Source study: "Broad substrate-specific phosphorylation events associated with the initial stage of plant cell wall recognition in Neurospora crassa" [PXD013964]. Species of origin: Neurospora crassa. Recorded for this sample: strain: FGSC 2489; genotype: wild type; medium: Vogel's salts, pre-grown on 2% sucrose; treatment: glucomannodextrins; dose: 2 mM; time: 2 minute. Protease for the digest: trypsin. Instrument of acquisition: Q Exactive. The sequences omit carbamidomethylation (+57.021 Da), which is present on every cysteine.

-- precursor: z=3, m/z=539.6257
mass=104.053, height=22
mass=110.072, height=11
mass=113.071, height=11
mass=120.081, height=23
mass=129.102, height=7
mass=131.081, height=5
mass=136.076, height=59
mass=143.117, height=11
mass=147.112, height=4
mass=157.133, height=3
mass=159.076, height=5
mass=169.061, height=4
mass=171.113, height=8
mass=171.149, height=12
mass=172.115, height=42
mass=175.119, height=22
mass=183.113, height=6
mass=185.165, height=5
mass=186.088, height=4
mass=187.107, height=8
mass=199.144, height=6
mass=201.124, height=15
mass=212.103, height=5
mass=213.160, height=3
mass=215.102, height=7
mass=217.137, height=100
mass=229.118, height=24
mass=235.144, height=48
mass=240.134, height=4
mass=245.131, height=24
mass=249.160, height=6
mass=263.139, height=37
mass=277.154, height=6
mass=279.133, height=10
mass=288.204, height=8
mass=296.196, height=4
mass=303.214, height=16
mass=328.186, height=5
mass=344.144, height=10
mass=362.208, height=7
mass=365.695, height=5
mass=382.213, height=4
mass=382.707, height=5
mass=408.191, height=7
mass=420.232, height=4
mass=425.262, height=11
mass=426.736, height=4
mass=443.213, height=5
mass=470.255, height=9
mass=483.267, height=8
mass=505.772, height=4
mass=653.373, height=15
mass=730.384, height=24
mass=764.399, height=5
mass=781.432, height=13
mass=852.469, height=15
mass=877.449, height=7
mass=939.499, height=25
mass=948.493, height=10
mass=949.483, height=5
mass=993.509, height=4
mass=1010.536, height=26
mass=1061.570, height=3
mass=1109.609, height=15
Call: IDVEVIAFPTNDKR
Confidence: 98%
Molecular formula: C72H117N19O23
Matched intensity: 18%
Observed mass: 1615.855 Da
Residues the ladder does not order: I1-D2, E4-V5, P9-D12
Interpreted peaks: 175.119 y1, 303.214 y2, 730.384 y6, 365.695 y6++, 877.449 y7, 948.493 y8, 1061.570 y9, 229.118 b2, 328.186 b3, 201.124 a2, 120.081 imm(F)
Looks chimeric with: MIYVVASAQDLHLR, charge 3, m/z 539.29; its peaks: 245.131 b2, 288.204 y2, 425.262 y3, 653.373 y5, 764.399 b7, 781.432 y6, 852.469 y7, 939.499 y8, 1010.536 y9, 1109.609 y10